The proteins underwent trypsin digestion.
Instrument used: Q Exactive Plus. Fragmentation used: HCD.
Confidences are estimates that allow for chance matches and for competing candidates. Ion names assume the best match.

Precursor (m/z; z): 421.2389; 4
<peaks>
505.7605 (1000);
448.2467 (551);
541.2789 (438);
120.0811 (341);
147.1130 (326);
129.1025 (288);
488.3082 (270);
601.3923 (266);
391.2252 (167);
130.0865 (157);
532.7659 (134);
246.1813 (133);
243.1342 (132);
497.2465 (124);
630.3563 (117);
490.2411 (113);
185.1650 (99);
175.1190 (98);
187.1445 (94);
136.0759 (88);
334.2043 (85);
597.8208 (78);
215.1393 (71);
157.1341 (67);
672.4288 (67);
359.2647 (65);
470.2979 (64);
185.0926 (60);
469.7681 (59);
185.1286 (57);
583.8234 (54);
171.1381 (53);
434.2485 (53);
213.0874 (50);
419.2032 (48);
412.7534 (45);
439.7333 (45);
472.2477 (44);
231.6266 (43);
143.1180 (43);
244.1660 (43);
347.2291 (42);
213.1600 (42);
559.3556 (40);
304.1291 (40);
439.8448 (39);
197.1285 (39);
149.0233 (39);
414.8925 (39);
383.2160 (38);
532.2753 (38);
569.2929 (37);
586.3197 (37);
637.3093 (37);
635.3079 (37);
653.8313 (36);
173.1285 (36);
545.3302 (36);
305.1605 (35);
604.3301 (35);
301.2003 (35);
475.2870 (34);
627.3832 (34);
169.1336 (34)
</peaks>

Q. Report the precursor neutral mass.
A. 1680.926 Da. Working: subtract the proton mass 1.00728 from the m/z, then multiply by 4.

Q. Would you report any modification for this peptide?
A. No, nothing to report.

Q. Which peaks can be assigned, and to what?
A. y1 = 147.1130; y2 = 246.1813; y3 = 359.2647; y4 = 488.3082; y5 = 601.3923; y5 2+ = 301.2003; y6 = 672.4288; b6 2+ = 334.2043; b7 2+ = 391.2252; b8 2+ = 448.2467; b9 2+ = 505.7605; b10 2+ = 541.2789; b11 2+ = 597.8208; y1-H2O = 129.1025; y1-NH3 = 130.0865; y4-H2O = 470.2979; b8-NH3 2+ = 439.7333; b9-NH3 2+ = 497.2465; b10-H2O 2+ = 532.2753; b10-NH3 2+ = 532.7659; b12-NH3 2+ = 653.8313; int(AL-CO) = 157.1341; int(PV-CO) = 169.1336; int(AL) = 185.1286; int(IV-CO) = 185.1650; int(PV) = 197.1285; int(IV) = 213.1600; int(LE-CO) = 215.1393; int(LE) = 243.1342

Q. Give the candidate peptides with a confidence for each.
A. RGTRPVNNDALEIVK (confidence 0.99)

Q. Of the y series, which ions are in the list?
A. y1, y2, y3, y4, y5 and y6.